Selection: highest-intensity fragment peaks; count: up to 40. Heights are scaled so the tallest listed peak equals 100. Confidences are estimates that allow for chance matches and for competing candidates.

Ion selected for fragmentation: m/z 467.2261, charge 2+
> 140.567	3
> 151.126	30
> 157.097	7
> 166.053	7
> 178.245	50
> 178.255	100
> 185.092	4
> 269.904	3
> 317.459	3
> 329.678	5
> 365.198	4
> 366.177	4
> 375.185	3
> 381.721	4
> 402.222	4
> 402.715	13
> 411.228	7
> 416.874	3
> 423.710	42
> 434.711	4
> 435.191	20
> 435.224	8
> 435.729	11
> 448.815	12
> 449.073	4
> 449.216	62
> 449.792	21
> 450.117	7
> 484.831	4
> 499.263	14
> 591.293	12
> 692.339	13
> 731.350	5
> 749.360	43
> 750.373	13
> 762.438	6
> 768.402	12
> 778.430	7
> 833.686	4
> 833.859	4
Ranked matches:
#1 SPGTRPTAM(+15.99) - firm, 99%
Modifications: oxidation on M9
Calculated monoisotopic mass: 932.4386 Da
Matched intensity: 33%
Cleavages seen: 6 of 8
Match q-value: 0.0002
From protein: Basic helix-loop-helix ARNT-like protein 2 (BMAL2, Q8WYA1)
Organism: Homo sapiens
Neutral mass: 932.438 Da
Residues whose order the peaks leave open: P6-A8
Peak labels: 749.360 y7, 423.710 y8^2+, 435.191 y4, 499.263 b5, 692.339 y6, 768.402 b8, 591.293 y5, 435.224 p-CH4SO^2+, 166.053 y1, 157.097 a2, 731.350 y7-H2O, 185.092 b2, 366.177 y7-H2O^2+, 375.185 y7^2+

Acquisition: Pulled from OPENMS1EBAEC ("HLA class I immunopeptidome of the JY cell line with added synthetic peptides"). The material is from Homo sapiens. Sample details: strain: JY cell line. The peptides were measured without protease digestion. Fragmentation was done with CID.